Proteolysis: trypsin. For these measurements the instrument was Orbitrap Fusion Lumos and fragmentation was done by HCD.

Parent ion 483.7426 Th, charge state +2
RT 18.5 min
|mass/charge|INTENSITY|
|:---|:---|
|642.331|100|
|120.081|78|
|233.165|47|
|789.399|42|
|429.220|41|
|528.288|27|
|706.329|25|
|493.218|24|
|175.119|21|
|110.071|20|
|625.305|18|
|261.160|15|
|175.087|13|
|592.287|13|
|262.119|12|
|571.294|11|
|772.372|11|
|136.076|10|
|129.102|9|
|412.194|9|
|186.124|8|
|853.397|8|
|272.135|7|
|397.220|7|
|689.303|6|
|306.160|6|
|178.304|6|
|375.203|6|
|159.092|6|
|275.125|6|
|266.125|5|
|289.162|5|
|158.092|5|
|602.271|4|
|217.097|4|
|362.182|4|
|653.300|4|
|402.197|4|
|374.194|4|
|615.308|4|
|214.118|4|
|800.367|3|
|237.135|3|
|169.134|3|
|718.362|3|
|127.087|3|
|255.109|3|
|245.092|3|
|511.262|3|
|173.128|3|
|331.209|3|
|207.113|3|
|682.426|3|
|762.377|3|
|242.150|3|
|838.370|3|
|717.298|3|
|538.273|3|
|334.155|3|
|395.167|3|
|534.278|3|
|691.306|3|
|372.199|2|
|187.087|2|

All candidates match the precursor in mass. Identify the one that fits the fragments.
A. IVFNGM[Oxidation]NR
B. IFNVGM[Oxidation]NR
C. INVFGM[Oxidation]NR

(B)
Per candidate, the matched b and y ions number 4 for A, 8 for B and 4 for C.

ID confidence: 0.99
Assigned peaks: 120.081 = F immonium, 158.092 = y1-NH3, 175.119 = y1, 233.165 = a2, 261.160 = b2, 272.135 = y2-NH3, 289.162 = y2, 372.199 = y3-CH4SO, 375.203 = b3, 429.220 = y4-CH4SO, 493.218 = y4, 528.288 = y5-CH4SO, 592.287 = y5, 642.331 = y6-CH4SO, 689.303 = y6-NH3, 706.329 = y6, 789.399 = y7-CH4SO, 853.397 = y7